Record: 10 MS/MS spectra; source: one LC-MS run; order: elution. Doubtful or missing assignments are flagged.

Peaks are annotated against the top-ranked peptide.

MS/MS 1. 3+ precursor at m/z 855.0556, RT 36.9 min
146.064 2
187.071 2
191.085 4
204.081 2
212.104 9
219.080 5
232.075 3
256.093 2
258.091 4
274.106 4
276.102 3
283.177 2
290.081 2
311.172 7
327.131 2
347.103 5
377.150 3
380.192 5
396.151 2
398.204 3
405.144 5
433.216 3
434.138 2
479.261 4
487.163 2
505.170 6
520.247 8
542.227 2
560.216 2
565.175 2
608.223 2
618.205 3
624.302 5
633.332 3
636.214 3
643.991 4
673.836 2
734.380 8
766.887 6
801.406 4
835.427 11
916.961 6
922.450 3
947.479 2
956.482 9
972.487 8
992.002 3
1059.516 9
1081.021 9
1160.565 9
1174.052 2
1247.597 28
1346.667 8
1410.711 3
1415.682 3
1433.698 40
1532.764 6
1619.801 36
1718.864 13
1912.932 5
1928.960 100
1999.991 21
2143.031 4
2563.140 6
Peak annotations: no assignments
Peptide: unassigned

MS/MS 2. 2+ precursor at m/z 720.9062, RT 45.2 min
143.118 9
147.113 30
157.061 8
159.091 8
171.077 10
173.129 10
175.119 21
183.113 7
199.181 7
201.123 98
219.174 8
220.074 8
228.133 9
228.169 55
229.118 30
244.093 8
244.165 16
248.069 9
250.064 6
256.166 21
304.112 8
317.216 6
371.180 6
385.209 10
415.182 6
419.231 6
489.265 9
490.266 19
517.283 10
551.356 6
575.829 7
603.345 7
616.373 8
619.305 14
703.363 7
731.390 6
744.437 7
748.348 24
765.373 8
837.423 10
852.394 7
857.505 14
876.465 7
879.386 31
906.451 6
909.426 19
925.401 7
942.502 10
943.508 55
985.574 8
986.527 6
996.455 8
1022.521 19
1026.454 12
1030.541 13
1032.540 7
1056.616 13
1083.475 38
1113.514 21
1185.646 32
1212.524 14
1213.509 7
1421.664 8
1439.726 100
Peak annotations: y1 +K (147.113) | y5 (616.373) | y6 +Q (744.437) | y7 +L (857.505) | y8 +Q (985.574) | y9 +A (1056.616) | y10 +E (1185.646) | b2 +K[+27.9949]V (256.166) | b3 +E (385.209) | a2 (228.169)
Peptide: K[+27.9949]VEAQLQELQVK
Confidence: 90%

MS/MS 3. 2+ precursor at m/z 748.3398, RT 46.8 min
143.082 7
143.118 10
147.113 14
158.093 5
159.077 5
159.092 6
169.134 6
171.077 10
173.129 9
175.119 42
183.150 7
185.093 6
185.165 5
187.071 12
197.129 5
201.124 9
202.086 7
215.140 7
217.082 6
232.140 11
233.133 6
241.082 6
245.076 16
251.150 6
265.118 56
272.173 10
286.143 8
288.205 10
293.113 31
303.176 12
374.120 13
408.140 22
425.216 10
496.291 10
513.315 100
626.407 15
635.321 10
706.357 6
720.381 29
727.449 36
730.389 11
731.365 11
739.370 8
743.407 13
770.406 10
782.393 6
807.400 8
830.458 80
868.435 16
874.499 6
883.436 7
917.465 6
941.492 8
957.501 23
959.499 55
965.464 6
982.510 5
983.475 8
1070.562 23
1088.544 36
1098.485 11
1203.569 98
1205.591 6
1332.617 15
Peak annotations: y1 +R (175.119) | y2 +G (232.140) | y3 +A (303.176) | y5 +PI (513.315) | y7 +TL (727.449) | y8 +C (830.458) | y9 +E (959.499) | y10 +E (1088.544) | y11 +D (1203.569) | y12 +E (1332.617) | b2 +YE (293.113) | b3 +D (408.140) | y1-NH3 (158.093) | y5-NH3 (496.291) | y9-H2O (941.492) | a2 (265.118) | int TL-H2O (197.129) | int TL (215.140) | int ED-CO (217.082) | int ED (245.076) | int EDE (374.120)
Peptide: YEDEECTLPIAGR
Confidence: 99%

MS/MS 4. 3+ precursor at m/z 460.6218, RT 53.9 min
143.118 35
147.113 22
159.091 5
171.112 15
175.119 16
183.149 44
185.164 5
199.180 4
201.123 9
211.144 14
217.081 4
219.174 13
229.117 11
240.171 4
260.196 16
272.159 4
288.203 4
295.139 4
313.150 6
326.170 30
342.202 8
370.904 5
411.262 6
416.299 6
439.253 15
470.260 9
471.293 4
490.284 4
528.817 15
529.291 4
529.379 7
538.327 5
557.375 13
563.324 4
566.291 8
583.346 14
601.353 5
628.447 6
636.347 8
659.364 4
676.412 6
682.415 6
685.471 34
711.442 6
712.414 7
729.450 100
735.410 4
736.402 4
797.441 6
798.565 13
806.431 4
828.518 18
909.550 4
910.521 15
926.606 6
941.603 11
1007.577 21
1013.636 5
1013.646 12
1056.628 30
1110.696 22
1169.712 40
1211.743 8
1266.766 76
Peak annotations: y1 +K (147.113) | y2 +I (260.196) | y4 +TE (490.284) | y6 +PK[+14.0157] (729.450) | y7 +V (828.518) | y8 +L (941.603) | y9 +D (1056.628) | y9²⁺ (528.817) | y10 +L (1169.712) | y11 +P (1266.766) | b2 +IP (211.144) | b4 +LD (439.253) | y6-H2O (711.442) | a2 (183.149) | a4 (411.262) | int LD-CO (201.123) | int LD (229.117) | int PK[+14.0157] (240.171) | int PLD (326.170) | int LDL (342.202) | int PK[+14.0157]TE (470.260) | int PLDLV (538.327) | int PK[+14.0157]TEI (583.346)
Peptide: IPLDLVPK[+14.0157]TEIK
Confidence: 85%
Other possibilities: something else (prob. 15%)

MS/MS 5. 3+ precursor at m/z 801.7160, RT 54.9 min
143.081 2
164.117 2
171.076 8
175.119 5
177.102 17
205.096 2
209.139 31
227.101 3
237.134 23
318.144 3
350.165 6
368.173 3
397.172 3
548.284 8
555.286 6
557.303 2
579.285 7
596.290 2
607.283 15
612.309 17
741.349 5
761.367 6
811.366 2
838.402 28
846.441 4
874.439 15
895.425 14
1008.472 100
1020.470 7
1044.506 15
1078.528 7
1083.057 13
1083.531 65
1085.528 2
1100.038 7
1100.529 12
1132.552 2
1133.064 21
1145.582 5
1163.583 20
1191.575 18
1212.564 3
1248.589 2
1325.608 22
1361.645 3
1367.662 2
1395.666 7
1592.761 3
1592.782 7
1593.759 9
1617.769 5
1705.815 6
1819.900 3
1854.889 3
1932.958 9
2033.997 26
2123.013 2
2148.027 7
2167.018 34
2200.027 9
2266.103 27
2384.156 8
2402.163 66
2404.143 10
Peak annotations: y1 +R (175.119) | y5 (555.286) | y6 +G (612.309) | y7 +E (741.349) | y8 +P (838.402) | y9 +G (895.425) | y10 +P[+15.9949] (1008.472) | y12 +GF (1212.564) | y13 +P[+15.9949] (1325.608) | y16 +PGL (1592.761) | b2 +GF (205.096) | b3 +P[+15.9949] (318.144) | b8 (811.366) | b11 +PGL (1078.528) | b12 +P[+15.9949] (1191.575) | b12²⁺ (596.290) | b13 +G (1248.589) | b14 +F (1395.666) | a2 (177.102) | a12 (1163.583) | a14 (1367.662) | int P[+15.9949]GPE (397.172) | int P[+15.9949]GLEGH (607.283)
Peptide: GFP[+15.9949]GLEGHPGLP[+15.9949]GFP[+15.9949]GPEGPP[+15.9949]GP[+15.9949]R
Confidence: 35%
Other possibilities: GFP[+15.9949]GLEGHPGLP[+15.9949]GFP[+15.9949]GPEGP[+15.9949]P[+15.9949]GPR (prob. 35%); something else (prob. 30%)
The fragments leave the site open.

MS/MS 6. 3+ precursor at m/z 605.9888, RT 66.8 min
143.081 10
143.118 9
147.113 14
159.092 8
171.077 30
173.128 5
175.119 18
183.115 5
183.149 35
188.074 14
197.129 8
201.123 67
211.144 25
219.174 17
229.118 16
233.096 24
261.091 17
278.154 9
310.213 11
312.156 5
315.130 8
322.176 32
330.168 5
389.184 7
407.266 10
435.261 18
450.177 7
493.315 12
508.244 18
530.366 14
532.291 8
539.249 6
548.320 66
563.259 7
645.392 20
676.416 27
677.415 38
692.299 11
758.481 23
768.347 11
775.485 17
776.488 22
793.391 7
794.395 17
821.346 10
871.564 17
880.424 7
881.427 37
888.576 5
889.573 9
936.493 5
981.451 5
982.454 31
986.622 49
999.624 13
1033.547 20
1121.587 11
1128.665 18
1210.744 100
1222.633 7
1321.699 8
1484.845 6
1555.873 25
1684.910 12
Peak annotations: y1 +K (147.113) | y4 +QK[+14.0157]L (530.366) | y5 +D (645.392) | y6 +I (758.481) | y7 +L (871.564) | y8 +Q (999.624) | y9 +E (1128.665) | y12 +ENL (1484.845) | y13 +A (1555.873) | y14 +E (1684.910) | b2 +ME (261.091) | a2 (233.096)
Peptide: MEAENLEQLIDQK[+14.0157]LK
Confidence: 80%
Other possibilities: something else (prob. 20%)

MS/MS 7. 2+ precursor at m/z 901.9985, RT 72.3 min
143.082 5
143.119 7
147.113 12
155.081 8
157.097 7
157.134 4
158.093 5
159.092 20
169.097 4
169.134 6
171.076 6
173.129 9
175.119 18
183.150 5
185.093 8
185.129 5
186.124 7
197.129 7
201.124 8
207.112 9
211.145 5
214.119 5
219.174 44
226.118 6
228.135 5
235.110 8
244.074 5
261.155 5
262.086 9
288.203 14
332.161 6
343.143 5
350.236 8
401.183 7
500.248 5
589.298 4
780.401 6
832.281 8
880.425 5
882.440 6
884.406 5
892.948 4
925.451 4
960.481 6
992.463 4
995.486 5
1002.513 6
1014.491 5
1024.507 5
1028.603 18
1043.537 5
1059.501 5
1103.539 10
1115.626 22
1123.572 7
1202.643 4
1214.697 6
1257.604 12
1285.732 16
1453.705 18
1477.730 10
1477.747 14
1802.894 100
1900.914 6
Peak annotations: y1 +K (147.113) | y9 (1028.603) | y10 +S (1115.626) | y11 +V (1214.697) | y12 +A (1285.732) | b2 +SP (185.093) | b3 +F (332.161) | b6 +SVA (589.298) | b4-H2O (401.183) | b5-H2O (500.248) | a2 (157.097)
Peptide: SPFSVAVSPSLDLSK[+27.9949]IK
Confidence: 35%
Other possibilities: something else (prob. 65%)

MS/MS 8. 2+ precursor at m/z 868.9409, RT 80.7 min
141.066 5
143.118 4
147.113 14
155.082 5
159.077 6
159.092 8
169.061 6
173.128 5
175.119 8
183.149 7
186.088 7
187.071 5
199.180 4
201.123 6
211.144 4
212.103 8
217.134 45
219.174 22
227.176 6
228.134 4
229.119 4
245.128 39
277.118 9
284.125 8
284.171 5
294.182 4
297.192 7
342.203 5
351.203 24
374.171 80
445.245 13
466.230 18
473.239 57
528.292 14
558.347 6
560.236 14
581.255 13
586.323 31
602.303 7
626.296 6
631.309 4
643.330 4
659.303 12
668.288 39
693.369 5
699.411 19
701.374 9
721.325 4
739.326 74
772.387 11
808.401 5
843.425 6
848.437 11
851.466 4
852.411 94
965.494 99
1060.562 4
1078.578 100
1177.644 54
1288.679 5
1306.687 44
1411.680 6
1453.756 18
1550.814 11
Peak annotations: y1 +K (147.113) | y2 +F (294.182) | y3 +G (351.203) | y4 +D (466.230) | y5 +D (581.255) | y6 +S (668.288) | y7 +A (739.326) | y8 +I (852.411) | y9 +I (965.494) | y10 +L (1078.578) | y11 +V (1177.644) | y12 +E (1306.687) | y13 +F (1453.756) | y14 +P (1550.814) | b2 +GQ[+0.9840] (187.071) | b3 +P (284.125) | b5 +FE (560.236) | b6 +V (659.303) | b7 +L (772.387) | y10-H2O (1060.562) | y12-H2O (1288.679) | b2-H2O (169.061) | a2 (159.077) | a6 (631.309) | int LI-CO (199.180) | int EV-CO (201.123) | int PF-CO (217.134) | int LI (227.176) | int EV (229.119) | int PF (245.128) | int FE (277.118) | int EVL (342.203) | int Q[+0.9840]PF (374.171) | int PFEV (473.239) | int PFEVL (586.323) | int PFEVLI (699.411)
Peptide: GQ[+0.9840]PFEVLIIASDDGFK
Confidence: 95%

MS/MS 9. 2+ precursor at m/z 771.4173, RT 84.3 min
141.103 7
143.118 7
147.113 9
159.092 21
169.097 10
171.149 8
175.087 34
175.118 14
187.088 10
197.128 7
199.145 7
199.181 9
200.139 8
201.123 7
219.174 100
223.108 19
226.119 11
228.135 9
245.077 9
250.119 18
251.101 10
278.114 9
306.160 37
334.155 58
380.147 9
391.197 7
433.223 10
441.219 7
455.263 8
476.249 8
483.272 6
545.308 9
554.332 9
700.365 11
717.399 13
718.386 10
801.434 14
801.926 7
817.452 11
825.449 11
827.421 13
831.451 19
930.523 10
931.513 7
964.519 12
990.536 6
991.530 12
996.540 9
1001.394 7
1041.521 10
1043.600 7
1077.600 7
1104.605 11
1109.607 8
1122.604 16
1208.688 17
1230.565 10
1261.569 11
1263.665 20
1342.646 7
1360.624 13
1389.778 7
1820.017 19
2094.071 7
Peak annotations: y6 (717.399) | y9 +AAH (996.540) | y10 +L (1109.607) | y11 +V (1208.688) | b2 +FW (334.155) | b3 +V (433.223) | b7 (825.449) | b11 (1263.665) | y6-NH3 (700.365) | a2 (306.160) | int NLNL (455.263) | W immonium (159.092)
Peptide: FWVLAAHPNLNLF
Confidence: 80%
Other possibilities: something else (prob. 20%)

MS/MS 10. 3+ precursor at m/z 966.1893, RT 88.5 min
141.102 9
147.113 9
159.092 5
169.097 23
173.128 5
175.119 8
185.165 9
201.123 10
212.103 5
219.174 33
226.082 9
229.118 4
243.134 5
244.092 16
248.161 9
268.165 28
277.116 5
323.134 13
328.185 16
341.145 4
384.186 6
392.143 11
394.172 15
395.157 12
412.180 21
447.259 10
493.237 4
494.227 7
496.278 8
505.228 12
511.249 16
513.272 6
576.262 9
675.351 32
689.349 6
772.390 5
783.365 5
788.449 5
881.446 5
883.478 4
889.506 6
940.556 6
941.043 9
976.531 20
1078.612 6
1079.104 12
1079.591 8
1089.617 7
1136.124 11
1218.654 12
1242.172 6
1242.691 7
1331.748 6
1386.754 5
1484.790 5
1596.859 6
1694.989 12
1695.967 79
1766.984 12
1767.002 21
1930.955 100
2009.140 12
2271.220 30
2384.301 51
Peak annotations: y1 +K (147.113) | y2 +T (248.161) | y6 (675.351) | y7 +I (788.449) | y12 (1386.754) | y15 +PIV (1695.967) | y16 +A (1766.984) | y17²⁺ +L (940.556) | y18 +E (2009.140) | y19²⁺ +F (1078.612) | y20 +D (2271.220) | y20²⁺ (1136.124) | y21 +I (2384.301) | y22²⁺ +V (1242.172) | b2 +EN (244.092) | b3 +P (341.145) | b4 +A (412.180) | b5 +V (511.249) | y4-NH3²⁺ (201.123) | b2-H2O (226.082) | b3-H2O (323.134) | b4-H2O (394.172) | b4-NH3 (395.157) | b5-H2O (493.237) | b5-NH3 (494.227) | a4 (384.186) | int PA-CO (141.102) | int PA (169.097) | int NP (212.103) | int ID (229.118) | int EL (243.134) | int PAV (268.165) | int VID (328.185) | int PAVID (496.278) | int IDFE (505.228)
Peptide: ENPAVIDFELAPIVDLVRN[+0.9840]IPC[+57.0215]AVTK with an M+2 precursor
Confidence: 90%

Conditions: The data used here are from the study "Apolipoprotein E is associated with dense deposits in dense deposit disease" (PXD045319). The sample originates from Homo sapiens. Recorded for this sample: material: laser-microdissected glomeruli (FFPE kidney biopsy); clinical group: dense deposit disease. Protease: trypsin.